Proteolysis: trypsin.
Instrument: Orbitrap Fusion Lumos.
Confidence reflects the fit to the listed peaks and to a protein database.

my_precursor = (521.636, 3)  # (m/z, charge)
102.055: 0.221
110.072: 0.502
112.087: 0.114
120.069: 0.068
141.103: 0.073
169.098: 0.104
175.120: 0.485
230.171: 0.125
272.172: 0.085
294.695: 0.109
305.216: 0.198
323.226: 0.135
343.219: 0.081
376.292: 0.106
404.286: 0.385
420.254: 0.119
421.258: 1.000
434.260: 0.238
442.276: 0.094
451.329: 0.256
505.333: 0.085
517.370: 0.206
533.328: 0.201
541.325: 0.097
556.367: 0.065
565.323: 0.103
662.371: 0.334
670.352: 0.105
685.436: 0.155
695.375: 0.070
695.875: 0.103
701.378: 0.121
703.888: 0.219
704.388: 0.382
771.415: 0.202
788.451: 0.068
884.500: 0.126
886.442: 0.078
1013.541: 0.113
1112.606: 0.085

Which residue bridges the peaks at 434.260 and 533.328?
Taking the difference yields 99.068, in agreement with valine (V), residue mass 99.068.

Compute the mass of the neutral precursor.
1561.886 Da, obtained as 3 × (m/z − 1.00728).

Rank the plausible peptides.
[TMTpro]-EVELTEINRR (confidence 99%)

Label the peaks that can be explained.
{"y1": 175.120, "b3": 662.371, "b1": 434.260, "imm(E)": 102.055, "y6-NH3": 771.415, "b2": 533.328, "tag ion": 305.216, "y7-NH3": 884.500, "imm(R-NH3)": 112.087, "y8-NH3": 1013.541, "y9^2": 565.323, "y4-NH3": 541.325, "a2": 505.333, "y9-NH3": 1112.606}

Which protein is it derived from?
1-phosphatidylinositol 4,5-bisphosphate phosphodiesterase beta-3 (Plcb3, P51432), residues 1118 to 1127.

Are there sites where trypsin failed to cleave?
Yes, 1; the enzyme did not cut after R9.